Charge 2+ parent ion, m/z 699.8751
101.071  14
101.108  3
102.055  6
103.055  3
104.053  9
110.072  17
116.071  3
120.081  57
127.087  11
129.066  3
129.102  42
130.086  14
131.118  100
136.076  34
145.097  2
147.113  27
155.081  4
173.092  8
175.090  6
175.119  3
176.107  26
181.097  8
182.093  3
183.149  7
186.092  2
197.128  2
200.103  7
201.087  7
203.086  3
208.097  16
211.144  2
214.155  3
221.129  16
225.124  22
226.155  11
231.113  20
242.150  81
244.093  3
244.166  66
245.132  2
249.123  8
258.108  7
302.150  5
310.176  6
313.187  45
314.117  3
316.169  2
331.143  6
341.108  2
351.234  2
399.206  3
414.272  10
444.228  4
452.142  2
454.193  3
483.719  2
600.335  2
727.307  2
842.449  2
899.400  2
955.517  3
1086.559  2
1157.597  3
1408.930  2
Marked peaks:
147.113 → y1
244.166 → y2
414.272 → y4
600.335 → y6
955.517 → y9
1086.559 → y10
1157.597 → y11
242.150 → b2
313.187 → b3
444.228 → b4
129.102 → y1-H2O
130.086 → y1-NH3
226.155 → y2-H2O
225.124 → b2-NH3
214.155 → a2
244.093 → int. GEG
316.169 → int. AML
331.143 → int. QAM
101.071 → imm Q
101.108 → imm K
102.055 → imm E
104.053 → imm M
Peptide matches:
1. LQAMLQNGEGLPK 99%
Modified residues: none | Calculated monoisotopic mass: 1397.7337 Da | Precursor mass error: +1.4 ppm | Share of listed intensity explained: 47% | Neutral mass: 1397.736 Da | Stretches of unproven order: L1-Q2, L5-N7, G8-E9, G10-L11

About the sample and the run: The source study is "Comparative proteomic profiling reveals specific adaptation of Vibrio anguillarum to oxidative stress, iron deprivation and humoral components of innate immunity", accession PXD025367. The sample material stems from Vibrio anguillarum. Cultures in LB with 2% salt (LBs20) at 25°C harvested at several OD600 values or grown in M9va with salmon serum; pellet and secretome separated, bead homogenization, TCA precipitation, trypsin digestion, nanoLC-MS/MS on Ultimate 3000 with Q Exactive. Digested with trypsin. Setup: Q Exactive, HCD.